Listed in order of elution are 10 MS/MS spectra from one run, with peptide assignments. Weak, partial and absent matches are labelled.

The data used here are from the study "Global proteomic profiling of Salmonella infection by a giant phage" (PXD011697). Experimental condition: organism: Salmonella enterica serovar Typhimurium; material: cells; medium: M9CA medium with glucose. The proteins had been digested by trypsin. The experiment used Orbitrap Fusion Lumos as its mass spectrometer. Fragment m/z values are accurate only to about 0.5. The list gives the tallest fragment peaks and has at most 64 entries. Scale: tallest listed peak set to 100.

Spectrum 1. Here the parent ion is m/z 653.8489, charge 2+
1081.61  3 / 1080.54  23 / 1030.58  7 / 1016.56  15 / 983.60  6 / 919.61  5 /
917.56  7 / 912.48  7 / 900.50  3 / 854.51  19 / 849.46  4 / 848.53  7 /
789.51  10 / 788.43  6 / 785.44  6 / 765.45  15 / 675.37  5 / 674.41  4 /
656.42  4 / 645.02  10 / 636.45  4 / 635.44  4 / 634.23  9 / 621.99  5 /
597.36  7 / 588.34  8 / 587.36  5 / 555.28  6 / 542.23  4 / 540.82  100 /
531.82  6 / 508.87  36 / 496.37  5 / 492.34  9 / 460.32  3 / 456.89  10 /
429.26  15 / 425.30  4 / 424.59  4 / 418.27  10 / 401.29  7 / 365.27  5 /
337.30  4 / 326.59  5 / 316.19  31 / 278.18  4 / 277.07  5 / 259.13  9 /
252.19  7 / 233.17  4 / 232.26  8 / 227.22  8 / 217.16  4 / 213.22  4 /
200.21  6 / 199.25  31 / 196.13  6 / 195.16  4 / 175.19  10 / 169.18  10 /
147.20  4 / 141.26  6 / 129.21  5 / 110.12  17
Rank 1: LLPAM(+15.99)LPHGEGR (very high)
Interpreted peaks: 540.82 is y10++ | 199.25 is a2 | 1080.54 is y10 | 110.12 is H immonium | 765.45 is y7 | 645.02 is p-H2O++ | 456.89 is y8++ | 175.19 is y1 | 418.27 is y4 | 492.34 is y9++ | 227.22 is b2 | 232.26 is y2 | 588.34 is y11-H2O++ | 597.36 is y11++ | 401.29 is y4-NH3 | 912.48 is y8 | 983.60 is y9 | 555.28 is y5 | 542.23 is b5 | 1081.61 is y10 isotope

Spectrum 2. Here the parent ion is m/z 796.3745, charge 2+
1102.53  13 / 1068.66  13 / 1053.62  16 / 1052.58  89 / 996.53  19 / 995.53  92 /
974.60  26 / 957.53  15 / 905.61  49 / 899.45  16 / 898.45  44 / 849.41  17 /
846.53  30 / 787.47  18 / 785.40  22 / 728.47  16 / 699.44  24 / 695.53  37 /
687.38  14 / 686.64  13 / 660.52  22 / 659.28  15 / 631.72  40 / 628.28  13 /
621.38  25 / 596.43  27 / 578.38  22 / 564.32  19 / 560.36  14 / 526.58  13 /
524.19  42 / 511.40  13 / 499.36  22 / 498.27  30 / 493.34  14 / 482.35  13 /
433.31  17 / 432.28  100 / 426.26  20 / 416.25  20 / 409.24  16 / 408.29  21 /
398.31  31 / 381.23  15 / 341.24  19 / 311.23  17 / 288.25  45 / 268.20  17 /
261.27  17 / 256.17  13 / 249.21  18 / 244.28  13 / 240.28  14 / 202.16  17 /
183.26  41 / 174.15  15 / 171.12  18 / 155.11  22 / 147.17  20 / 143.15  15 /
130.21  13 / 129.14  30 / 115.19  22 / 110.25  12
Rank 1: (-17.03)-QHC(+57.02)DYPLVNHAVR (very high)
Interpreted peaks: 905.61 is y8 | 524.19 is b4 | 695.53 is y6 | 596.43 is y5 | 578.38 is y5-H2O | 249.21 is b2 | 787.47 is p-H2O++ | 659.28 is a5 | 381.23 is a3 | 687.38 is b5 | 482.35 is y4 | 256.17 is y2-H2O | 1068.66 is y9 | 110.25 is H immonium

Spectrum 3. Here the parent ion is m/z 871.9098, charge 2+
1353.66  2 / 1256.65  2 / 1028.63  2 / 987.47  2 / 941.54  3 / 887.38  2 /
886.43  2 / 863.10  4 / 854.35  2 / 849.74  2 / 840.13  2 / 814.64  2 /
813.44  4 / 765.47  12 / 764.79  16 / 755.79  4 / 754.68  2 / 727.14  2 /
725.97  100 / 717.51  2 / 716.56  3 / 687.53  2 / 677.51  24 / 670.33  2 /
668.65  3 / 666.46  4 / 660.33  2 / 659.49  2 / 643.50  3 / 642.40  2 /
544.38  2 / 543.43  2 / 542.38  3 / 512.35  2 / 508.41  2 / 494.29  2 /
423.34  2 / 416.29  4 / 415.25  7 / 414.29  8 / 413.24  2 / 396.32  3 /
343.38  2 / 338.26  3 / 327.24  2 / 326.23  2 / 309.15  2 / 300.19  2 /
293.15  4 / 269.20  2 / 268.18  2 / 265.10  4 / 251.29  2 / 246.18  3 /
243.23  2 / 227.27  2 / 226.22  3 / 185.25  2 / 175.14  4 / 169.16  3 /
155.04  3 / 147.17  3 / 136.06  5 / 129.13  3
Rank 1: YEPPGGNSQFSAAVYR (very high)
Interpreted peaks: 725.97 is y14++ | 677.51 is y13++ | 813.44 is y7 | 175.14 is y1 | 265.10 is a2 | 666.46 is y6 | 863.10 is p-H2O++ | 293.15 is b2 | 941.54 is y8 | 338.26 is y2 | 1353.66 is y13 | 1256.65 is y12 | 544.38 is b5 | 814.64 is y7 isotope | 508.41 is y4

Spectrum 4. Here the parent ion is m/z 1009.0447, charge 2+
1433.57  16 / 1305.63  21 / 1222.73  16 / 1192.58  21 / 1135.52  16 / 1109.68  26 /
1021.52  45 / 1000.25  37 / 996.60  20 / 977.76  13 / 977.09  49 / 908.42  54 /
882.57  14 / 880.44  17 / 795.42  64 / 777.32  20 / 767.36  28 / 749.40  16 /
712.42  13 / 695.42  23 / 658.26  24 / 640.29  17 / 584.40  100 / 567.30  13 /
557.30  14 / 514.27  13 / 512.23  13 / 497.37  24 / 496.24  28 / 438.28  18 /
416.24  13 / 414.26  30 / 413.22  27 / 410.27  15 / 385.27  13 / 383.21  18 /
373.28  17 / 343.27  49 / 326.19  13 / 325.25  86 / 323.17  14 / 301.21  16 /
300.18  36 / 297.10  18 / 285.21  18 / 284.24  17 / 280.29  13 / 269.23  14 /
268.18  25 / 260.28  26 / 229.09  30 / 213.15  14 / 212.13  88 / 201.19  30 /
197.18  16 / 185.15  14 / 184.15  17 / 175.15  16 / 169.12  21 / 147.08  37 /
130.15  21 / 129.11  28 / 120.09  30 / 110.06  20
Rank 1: (-17.03)-QPFSNTHLINGIQPNLLK (very high)
Interpreted peaks: 584.40 is y5 | 795.42 is b7 | 908.42 is b8 | 1021.52 is b9 | 147.08 is y1 | 1000.25 is p-H2O++ | 120.09 is F immonium | 767.36 is a7 | 129.11 is y1-H2O | 1109.68 is y10 | 260.28 is y2 | 658.26 is b6 | 695.42 is y6-NH3 | 1192.58 is b11 | 1305.63 is b12 | 996.60 is y9 | 777.32 is b7-H2O | 110.06 is H immonium | 373.28 is y3 | 640.29 is b6-H2O | 880.44 is a8 | 1135.52 is b10 | 1222.73 is y11 | 557.30 is b5 | 882.57 is y8 | 712.42 is y6 | 567.30 is y5-NH3

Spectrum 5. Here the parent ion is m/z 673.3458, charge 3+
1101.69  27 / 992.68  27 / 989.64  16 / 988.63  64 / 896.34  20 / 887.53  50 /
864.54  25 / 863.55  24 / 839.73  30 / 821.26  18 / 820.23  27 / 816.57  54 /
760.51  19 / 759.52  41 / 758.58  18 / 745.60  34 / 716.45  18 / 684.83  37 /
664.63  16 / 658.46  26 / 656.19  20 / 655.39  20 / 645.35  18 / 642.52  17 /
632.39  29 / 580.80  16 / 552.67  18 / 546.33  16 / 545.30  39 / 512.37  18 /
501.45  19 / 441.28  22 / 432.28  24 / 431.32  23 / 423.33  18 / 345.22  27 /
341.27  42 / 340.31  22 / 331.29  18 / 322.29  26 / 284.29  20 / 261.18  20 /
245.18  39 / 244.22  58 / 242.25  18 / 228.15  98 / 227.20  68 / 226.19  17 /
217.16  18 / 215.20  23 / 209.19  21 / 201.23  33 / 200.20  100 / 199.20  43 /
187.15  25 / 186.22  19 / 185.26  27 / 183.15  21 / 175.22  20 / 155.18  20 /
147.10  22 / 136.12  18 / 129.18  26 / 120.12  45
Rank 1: NIIPGFENC(+57.02)DVTILSTPK (very high)
Interpreted peaks: 200.20 is a2 | 228.15 is b2 | 227.20 is y2-NH3 | 244.22 is y2 | 120.12 is F immonium | 341.27 is b3 | 759.52 is y7 | 545.30 is y5 | 839.73 is y15++ | 345.22 is y3 | 658.46 is y6 | 129.18 is y1-H2O | 432.28 is y4 | 147.10 is y1 | 896.34 is y16++ | 760.51 is y7 isotope | 226.19 is y2-H2O | 642.52 is b6 | 546.33 is y5 isotope | 580.80 is b10++

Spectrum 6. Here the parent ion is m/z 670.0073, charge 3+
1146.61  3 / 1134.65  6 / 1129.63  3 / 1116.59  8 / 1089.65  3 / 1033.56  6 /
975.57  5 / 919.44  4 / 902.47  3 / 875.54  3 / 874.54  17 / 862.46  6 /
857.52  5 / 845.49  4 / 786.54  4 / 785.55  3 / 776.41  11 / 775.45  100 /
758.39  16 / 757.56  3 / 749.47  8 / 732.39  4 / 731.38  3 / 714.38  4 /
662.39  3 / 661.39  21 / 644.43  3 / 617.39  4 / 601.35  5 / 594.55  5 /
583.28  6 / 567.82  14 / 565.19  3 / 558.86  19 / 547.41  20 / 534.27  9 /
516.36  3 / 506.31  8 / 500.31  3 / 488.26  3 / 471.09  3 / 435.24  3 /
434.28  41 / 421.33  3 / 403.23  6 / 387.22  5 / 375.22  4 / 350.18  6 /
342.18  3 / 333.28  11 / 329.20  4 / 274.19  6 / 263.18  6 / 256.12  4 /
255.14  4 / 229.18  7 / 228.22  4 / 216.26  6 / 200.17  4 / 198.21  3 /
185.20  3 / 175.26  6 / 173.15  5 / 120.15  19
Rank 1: FDSAITNLGNTVTNLNSAR (very high)
Interpreted peaks: 775.45 is y7 | 120.15 is F immonium | 558.86 is b11-H2O++ | 874.54 is y8 | 758.39 is y7-NH3 | 567.82 is b11++ | 333.28 is y3 | 776.41 is y7 isotope | 534.27 is b5 | 1116.59 is b11-H2O | 749.47 is b7 | 506.31 is a5 | 229.18 is y2-NH3 | 175.26 is y1 | 263.18 is b2 | 1134.65 is b11 | 403.23 is b4-H2O | 350.18 is b3 | 1033.56 is b10 | 862.46 is b8 | 857.52 is y8-NH3 | 975.57 is y9 | 732.39 is b7-NH3 | 228.22 is y2-H2O | 919.44 is b9 | 845.49 is b8-NH3 | 488.26 is y9++ | 1146.61 is y11 | 421.33 is b4 | 731.38 is b7-H2O | 1129.63 is y11-NH3 | 902.47 is b9-NH3 | 516.36 is b5-H2O | 1089.65 is y10 | 875.54 is y8 isotope

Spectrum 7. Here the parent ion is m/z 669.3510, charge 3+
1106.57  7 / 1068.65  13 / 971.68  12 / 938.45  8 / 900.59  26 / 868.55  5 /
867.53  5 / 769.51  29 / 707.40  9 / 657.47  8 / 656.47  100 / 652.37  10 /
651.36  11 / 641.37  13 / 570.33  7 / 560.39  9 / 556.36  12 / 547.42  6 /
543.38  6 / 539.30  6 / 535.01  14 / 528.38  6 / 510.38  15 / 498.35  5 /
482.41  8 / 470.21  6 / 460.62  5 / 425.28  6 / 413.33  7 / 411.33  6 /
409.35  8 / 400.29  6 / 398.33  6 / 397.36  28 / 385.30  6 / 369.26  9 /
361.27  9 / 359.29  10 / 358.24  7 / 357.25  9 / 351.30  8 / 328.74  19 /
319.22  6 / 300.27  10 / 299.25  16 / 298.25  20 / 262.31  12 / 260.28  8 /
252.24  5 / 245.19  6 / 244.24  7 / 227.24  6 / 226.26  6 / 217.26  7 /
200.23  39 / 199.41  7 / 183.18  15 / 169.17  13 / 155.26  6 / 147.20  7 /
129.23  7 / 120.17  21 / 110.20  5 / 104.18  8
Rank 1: AQVFNFSSGPAMLPAEVLK (very high)
Interpreted peaks: 656.47 is y6 | 200.23 is b2 | 769.51 is y7 | 900.59 is y8 | 120.17 is F immonium | 328.74 is y6++ | 183.18 is b2-NH3 | 535.01 is y10++ | 641.37 is y13-H2O++ | 1068.65 is y10 | 971.68 is y9 | 359.29 is y3 | 560.39 is b5 | 707.40 is b6 | 260.28 is y2 | 657.47 is y6 isotope | 104.18 is M immonium | 938.45 is b9 | 129.23 is y1-H2O | 147.20 is y1 | 1106.57 is b11 | 385.30 is y7++ | 543.38 is b5-NH3

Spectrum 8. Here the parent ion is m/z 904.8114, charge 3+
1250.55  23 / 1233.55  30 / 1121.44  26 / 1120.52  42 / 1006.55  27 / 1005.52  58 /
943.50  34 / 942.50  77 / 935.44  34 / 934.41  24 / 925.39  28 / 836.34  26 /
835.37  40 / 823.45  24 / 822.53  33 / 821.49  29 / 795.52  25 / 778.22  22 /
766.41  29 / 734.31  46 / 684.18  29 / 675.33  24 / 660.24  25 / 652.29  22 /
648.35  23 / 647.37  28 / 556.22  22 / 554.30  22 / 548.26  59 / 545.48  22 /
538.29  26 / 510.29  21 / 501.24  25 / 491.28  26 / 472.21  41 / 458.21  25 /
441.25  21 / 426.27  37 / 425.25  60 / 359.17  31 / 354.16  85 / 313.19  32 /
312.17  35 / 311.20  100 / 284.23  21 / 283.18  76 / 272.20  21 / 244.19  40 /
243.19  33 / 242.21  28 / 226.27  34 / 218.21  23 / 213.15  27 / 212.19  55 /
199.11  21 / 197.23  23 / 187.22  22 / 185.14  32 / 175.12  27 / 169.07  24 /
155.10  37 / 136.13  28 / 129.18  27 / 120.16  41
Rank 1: QISPQQLFPGAQAIIDGLTSVGGDTAK (very high)
Interpreted peaks: 311.20 is b3-H2O | 942.50 is b8 | 548.26 is y6 | 1005.52 is y11 | 734.31 is y8 | 1120.52 is y12 | 120.16 is F immonium | 835.37 is y9 | 943.50 is b8 isotope | 1233.55 is y13 | 684.18 is b13++ | 925.39 is b8-NH3 | 242.21 is b2 | 647.37 is y7 | 1006.55 is y11 isotope | 129.18 is y1-H2O | 836.34 is y9 isotope | 1121.44 is y12 isotope | 491.28 is y5 | 795.52 is b7 | 218.21 is y2 | 554.30 is b5

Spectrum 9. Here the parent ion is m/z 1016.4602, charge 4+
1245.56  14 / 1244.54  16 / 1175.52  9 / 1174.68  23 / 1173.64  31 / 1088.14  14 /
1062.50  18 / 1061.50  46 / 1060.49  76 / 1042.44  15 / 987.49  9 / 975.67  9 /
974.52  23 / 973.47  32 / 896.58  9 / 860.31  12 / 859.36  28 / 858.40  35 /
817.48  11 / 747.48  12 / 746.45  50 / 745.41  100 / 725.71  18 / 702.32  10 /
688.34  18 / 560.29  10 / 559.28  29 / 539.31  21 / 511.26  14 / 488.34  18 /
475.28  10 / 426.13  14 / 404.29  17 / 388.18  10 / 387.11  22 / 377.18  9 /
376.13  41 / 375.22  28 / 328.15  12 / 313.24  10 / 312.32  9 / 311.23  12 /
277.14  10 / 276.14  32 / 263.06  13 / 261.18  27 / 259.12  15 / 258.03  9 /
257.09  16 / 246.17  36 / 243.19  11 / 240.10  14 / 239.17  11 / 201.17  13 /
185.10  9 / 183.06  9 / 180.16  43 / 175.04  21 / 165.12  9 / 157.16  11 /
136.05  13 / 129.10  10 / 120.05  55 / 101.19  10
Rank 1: IM(+15.99)DYYDTSLETAIDHDNC(+57.02)LEFQQALSDIGEALEAR (very high)
Interpreted peaks: 745.41 is y7 | 1060.49 is y10 | 120.05 is F immonium | 746.45 is y7 isotope | 1061.50 is y10 isotope | 376.13 is b3 | 246.17 is y2 | 858.40 is y8 | 973.47 is y9 | 1173.64 is y11 | 559.28 is y5 | 375.22 is y3 | 261.18 is b2 | 1174.68 is y11 isotope | 974.52 is y9 isotope | 539.31 is b4 | 175.04 is y1 | 688.34 is y6 | 488.34 is y4 | 1244.54 is y12 | 511.26 is a4 | 1245.56 is y12 isotope | 136.05 is Y immonium | 243.19 is b2-H2O | 702.32 is b5 | 560.29 is y5 isotope | 377.18 is b3 isotope

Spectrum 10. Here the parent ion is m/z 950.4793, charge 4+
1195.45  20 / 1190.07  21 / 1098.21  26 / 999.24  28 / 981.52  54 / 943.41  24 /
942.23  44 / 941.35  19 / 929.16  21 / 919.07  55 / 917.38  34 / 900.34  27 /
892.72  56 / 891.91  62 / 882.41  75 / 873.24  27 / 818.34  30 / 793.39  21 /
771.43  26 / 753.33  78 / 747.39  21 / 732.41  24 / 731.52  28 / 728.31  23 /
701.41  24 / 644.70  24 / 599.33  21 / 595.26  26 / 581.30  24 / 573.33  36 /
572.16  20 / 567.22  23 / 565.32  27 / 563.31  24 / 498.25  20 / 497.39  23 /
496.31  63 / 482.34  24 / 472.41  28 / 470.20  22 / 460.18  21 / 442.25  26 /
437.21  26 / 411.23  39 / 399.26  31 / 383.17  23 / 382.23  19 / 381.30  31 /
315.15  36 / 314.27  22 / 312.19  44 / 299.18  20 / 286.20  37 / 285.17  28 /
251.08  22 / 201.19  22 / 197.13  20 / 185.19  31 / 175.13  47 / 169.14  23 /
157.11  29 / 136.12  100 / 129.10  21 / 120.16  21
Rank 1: QQEALGM(+15.99)VETKGLTAAIEAADAMVKSANVM(+15.99)LVGYEK (very low); alternatively QQEALGM(+15.99)VETKGLTAAIEAADAM(+15.99)VKSANVMLVGYEK (very low); alternatively TIPVDSQGKPLETTFVC(+57.02)VAPLTGNTGVTWETSHVR via the M+1 peak (very low)
Interpreted peaks (first sequence): 136.12 is Y immonium | 496.31 is y4 | 873.24 is b8 | 595.26 is y5 | 701.41 is b13++ | 497.39 is y4 isotope | 129.10 is y1-H2O or b2++ | 599.33 is a6